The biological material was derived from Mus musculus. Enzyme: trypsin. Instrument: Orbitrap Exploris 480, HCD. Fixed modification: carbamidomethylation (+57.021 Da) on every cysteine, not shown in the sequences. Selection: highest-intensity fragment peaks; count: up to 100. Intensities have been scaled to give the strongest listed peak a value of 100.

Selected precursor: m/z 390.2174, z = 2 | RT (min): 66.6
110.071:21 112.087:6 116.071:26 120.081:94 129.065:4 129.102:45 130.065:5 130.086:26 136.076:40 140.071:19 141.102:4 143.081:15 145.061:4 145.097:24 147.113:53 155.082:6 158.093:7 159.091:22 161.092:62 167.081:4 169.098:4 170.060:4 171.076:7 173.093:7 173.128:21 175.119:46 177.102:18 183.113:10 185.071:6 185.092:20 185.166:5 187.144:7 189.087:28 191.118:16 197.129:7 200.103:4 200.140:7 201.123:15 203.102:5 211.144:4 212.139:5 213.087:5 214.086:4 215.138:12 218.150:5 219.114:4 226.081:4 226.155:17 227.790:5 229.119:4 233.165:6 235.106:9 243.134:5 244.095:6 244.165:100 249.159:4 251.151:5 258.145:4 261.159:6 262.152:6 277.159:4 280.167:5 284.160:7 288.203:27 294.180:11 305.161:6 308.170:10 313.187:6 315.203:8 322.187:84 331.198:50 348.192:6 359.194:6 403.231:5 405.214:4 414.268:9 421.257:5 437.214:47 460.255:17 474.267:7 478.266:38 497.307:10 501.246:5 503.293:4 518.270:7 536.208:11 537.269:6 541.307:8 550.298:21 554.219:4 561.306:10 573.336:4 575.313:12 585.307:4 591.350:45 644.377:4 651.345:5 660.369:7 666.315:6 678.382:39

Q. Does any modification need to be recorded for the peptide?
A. No, there is none to report.

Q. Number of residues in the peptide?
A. 7 residues.

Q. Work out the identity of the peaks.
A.
  147.113 y1 +K
  244.165 y2 +P
  331.198 y3 +S
  478.266 y4 +F
  591.350 y5 +L
  678.382 y6 +S
  189.087 b2 +TS
  129.102 y1-18
  130.086 y1-17
  226.155 y2-18
  313.187 y3-18
  460.255 y4-18
  573.336 y5-18
  660.369 y6-18
  171.076 b2-18
  284.160 b3-18
  161.092 a2
  348.192 internal SLF
  120.081 immonium F

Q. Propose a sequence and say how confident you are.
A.
#1 TSLFSPK: 0.99